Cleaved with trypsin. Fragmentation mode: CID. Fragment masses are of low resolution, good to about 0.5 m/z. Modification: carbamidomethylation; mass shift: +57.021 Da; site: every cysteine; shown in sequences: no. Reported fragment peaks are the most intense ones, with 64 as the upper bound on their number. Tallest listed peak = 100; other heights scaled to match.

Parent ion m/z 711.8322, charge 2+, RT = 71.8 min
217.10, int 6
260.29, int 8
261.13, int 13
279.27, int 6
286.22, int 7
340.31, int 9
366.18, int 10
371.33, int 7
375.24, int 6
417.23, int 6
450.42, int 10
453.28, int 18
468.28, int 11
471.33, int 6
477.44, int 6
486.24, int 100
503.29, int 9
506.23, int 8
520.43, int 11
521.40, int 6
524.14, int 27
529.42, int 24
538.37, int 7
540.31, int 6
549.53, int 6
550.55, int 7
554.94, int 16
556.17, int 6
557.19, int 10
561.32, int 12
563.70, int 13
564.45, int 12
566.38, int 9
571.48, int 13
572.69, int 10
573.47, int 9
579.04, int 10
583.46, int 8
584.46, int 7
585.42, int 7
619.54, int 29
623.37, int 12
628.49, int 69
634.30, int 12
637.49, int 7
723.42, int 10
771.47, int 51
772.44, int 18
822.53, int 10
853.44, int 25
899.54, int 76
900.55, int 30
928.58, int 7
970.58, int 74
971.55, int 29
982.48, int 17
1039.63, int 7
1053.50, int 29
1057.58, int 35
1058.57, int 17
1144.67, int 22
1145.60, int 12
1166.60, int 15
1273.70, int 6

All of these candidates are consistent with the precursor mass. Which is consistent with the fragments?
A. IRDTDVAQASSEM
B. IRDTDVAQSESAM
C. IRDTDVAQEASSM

A
Counting the matched b and y ions gives 17 for A, 9 for B and 10 for C.

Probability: 99%
Annotation:
mz,ion
279.27,y2
366.18,y3
453.28,y4
524.14,y5
723.42,y7
822.53,y8
486.24,b4
771.47,b7
899.54,b8
450.42,b8++
970.58,b9
1057.58,b10
529.42,b10++
1144.67,b11
1273.70,b12
637.49,b12++
261.13,y2-H2O
506.23,y5-H2O
634.30,y6-H2O
468.28,b4-H2O
583.46,b5-H2O
1039.63,b10-H2O
628.49,b12-H2O++
772.44,b7 13C
900.55,b8 13C
971.55,b9 13C
1058.57,b10 13C
1145.60,b11 13C